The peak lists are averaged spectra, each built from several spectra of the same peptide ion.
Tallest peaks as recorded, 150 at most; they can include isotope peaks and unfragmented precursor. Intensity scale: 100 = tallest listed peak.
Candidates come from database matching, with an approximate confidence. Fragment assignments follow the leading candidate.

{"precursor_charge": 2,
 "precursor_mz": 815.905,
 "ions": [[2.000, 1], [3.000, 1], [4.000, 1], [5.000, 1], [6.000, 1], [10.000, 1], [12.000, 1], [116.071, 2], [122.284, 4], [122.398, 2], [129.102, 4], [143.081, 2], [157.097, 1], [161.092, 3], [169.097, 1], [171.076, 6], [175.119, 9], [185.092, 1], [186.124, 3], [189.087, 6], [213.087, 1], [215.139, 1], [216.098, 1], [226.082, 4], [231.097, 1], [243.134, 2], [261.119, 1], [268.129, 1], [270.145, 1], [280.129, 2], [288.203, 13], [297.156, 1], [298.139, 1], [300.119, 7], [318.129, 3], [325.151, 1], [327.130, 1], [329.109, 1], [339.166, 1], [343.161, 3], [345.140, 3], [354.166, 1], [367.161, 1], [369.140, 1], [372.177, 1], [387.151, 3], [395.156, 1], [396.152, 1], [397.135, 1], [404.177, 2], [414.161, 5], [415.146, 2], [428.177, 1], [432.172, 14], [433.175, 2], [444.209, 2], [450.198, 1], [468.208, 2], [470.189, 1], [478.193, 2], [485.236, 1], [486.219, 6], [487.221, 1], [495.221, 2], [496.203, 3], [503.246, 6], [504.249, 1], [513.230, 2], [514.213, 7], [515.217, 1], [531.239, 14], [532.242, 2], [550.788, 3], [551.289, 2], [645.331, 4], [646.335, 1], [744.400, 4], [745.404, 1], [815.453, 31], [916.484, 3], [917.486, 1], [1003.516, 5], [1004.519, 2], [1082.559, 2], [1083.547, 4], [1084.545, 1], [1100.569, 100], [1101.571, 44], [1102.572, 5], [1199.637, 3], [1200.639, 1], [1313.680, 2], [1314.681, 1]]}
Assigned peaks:
175.119: y1 +R
288.203: y2 +L
645.331: y5 +NNE
744.400: y6 +V
916.484: y8 +TA
1003.516: y9 +S
1100.569: y10 +P
550.788: y10++
1199.637: y11 +V
1313.680: y12 +N
189.087: b2 +ST
318.129: b3 +E
432.172: b4 +N
531.239: b5 +V
1082.559: y10-H2O
1083.547: y10-NH3
171.076: b2-H2O
300.119: b3-H2O
414.161: b4-H2O
415.146: b4-NH3
513.230: b5-H2O
514.213: b5-NH3
161.092: a2
404.177: a4
503.246: a5
157.097: internal-PS-CO
185.092: internal-PS
213.087: internal-TE-H2O
215.139: internal-EL-CO
231.097: internal-TE
243.134: internal-EL
325.151: internal-ENV-H2O
327.130: internal-TEN-H2O
343.161: internal-ENV
345.140: internal-TEN
444.209: internal-TENV
433.175: b4 13C
504.249: a5 13C
515.217: b5-NH3 13C
532.242: b5 13C
551.289: y10++ 13C
646.335: y5 13C
745.404: y6 13C
917.486: y8 13C
1004.519: y9 13C
1084.545: y10-NH3 13C
1101.571: y10 13C
1102.572: y10 13C2
1200.639: y11 13C
1314.681: y12 13C
Candidate: STENVPSTAVNNELR (confidence 99%)
PTMs: none; Explained intensity: 77%; Protein: Phosphotransferase RcsD (rcsD, P39838)

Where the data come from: The sample originates from Escherichia coli. These are HCD spectra.